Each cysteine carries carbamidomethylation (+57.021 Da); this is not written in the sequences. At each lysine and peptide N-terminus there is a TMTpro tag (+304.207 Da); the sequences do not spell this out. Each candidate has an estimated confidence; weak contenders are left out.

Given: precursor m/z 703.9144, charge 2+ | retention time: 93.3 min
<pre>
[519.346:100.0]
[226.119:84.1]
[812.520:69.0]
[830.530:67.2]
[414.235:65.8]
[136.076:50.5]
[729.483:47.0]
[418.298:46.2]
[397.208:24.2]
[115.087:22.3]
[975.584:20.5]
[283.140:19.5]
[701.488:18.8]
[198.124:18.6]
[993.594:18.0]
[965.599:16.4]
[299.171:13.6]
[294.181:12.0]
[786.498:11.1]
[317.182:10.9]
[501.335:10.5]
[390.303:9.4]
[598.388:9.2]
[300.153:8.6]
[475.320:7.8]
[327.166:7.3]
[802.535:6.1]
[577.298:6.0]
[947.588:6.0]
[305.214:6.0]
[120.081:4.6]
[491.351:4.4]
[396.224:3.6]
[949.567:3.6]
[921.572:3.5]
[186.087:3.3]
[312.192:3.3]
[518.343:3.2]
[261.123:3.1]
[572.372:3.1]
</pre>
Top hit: LTPITYPQGL [0.99]
PTMs: only the fixed ones | Chemical formula: C60[13C]7H108N12[15N]2O18 | Calculated mass: 1405.8142 Da | Share of listed intensity explained: 91% | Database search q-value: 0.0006 | Neutral mass: 1405.814 Da
Fragment matches:
<pre>
[519.346:100.0] (b2)
[226.119:84.1] (int(PQ))
[812.520:69.0] (b5-H2O)
[830.530:67.2] (b5)
[414.235:65.8] (y4)
[136.076:50.5] (Imm-Y)
[729.483:47.0] (b4)
[418.298:46.2] (b1)
[397.208:24.2] (y4-NH3)
[115.087:22.3] (unknown)
[975.584:20.5] (b6-H2O)
[283.140:19.5] (int(PQG))
[701.488:18.8] (a4)
[198.124:18.6] (int(PQ-CO))
[993.594:18.0] (b6)
[965.599:16.4] (a6)
[299.171:13.6] (y3-H2O)
[294.181:12.0] (int(TPI-H2O))
[786.498:11.1] (unknown)
[317.182:10.9] (y3)
[501.335:10.5] (b2-H2O)
[390.303:9.4] (a1)
[598.388:9.2] (b3-H2O)
[300.153:8.6] (y3-NH3)
[475.320:7.8] (unknown)
[327.166:7.3] (unknown)
[802.535:6.1] (a5)
[577.298:6.0] (y5)
[947.588:6.0] (unknown)
[305.214:6.0] (intact tag)
[120.081:4.6] (unknown)
[491.351:4.4] (a2)
[396.224:3.6] (y4-H2O)
[949.567:3.6] (unknown)
[921.572:3.5] (unknown)
[186.087:3.3] (int(QG))
[312.192:3.3] (int(TPI))
[518.343:3.2] (unknown)
[261.123:3.1] (int(YP))
[572.372:3.1] (unknown)
</pre>

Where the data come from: This one is from Rattus norvegicus. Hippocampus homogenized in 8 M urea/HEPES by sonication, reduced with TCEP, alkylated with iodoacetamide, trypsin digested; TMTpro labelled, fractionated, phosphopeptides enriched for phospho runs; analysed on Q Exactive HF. The sample: material: hippocampus; time: aged (70 weeks old at start); tmt mix: ethanol gavage and water gavage rats; fraction: 11. Cleavage enzyme: trypsin. Acquired on Q Exactive HF.